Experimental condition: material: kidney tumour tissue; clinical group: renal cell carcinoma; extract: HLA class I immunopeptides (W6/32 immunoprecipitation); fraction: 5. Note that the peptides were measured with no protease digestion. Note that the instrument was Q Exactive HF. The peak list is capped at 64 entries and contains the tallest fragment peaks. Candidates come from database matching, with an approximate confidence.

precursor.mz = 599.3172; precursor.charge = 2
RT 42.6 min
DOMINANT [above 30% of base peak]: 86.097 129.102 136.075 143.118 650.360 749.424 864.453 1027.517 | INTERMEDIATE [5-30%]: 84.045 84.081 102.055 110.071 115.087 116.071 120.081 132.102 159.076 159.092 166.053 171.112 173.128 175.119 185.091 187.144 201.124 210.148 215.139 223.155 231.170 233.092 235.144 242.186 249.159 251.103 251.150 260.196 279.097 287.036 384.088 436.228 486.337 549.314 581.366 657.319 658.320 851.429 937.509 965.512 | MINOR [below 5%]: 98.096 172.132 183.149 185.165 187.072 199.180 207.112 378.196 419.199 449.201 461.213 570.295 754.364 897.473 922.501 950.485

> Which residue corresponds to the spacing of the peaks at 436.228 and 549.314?
Between the peaks lies a gap of 113.086, matching leucine or isoleucine (L/I), for which the residue mass is 113.084.

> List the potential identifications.
AVYDVTLNFR, probability 0.99

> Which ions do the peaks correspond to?
y1+ (175.119), y3+ (436.228), y4+ (549.314), y5+ (650.360), y6+ (749.424), y7+ (864.453), y8+ (1027.517), b2+ (171.112), b4+ (449.201), y3-NH3+ (419.199), a2+ (143.118), int VT-CO (173.128), int TL-CO (187.144), int VT (201.124), int TL (215.139), int YD-CO (251.103), int YD (279.097), imm L/I (86.097), imm F (120.081), imm Y (136.075)

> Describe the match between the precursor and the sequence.
The calculated value is m/z 599.3168, and the resulting error is +0.7 ppm.

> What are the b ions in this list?
b2 and b4.

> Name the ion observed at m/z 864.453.
m/z 864.453 is y7+: the last 7 residues (DVTLNFR), charge 1+.